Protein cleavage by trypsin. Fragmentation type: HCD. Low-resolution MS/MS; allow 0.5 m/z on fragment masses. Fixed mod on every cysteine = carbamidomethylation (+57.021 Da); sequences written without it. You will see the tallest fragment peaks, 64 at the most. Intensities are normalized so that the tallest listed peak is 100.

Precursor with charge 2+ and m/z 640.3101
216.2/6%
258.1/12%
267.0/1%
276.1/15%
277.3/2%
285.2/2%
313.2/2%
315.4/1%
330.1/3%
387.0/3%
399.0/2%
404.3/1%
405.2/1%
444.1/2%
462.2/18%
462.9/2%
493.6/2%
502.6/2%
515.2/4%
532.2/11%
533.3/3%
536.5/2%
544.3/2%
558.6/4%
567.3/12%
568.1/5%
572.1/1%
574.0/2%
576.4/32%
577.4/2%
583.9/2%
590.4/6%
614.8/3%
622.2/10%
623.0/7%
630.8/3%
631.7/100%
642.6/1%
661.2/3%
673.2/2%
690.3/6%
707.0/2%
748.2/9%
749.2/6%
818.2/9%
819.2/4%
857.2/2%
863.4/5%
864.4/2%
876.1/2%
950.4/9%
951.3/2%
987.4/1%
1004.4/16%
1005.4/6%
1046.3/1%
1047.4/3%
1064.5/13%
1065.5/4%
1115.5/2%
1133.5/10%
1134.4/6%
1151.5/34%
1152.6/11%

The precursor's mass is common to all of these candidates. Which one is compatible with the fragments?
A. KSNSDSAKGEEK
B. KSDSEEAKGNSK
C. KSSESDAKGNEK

The answer is A. Totals of matched b and y ions: 20 for A, 9 for B and 9 for C.

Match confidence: 99%
Peak assignments: {"631.7": "precursor-H2O(2+)", "1151.5": "y(11)", "576.4": "y(11)(2+)", "462.2": "y(4)", "1004.4": "b(10)", "276.1": "y(2)", "1064.5": "y(10)", "258.1": "y(2)-H2O", "567.3": "b(11)(2+) or y(11)-H2O(2+)", "532.2": "b(5)", "1152.6": "y(11)+i", "1133.5": "b(11)", "818.2": "b(8)", "950.4": "y(9)", "748.2": "y(7)", "216.2": "b(2)", "1005.4": "b(10)+i", "590.4": "y(5)", "690.3": "b(7)", "863.4": "y(8)", "819.2": "b(8)+i", "515.2": "b(5)-NH3", "1065.5": "y(10)+i", "330.1": "b(3)", "1047.4": "y(10)-NH3", "533.3": "b(5)+i", "951.3": "y(9)+i", "1115.5": "b(11)-H2O", "313.2": "b(3)-NH3", "864.4": "y(8)+i", "405.2": "y(3)"}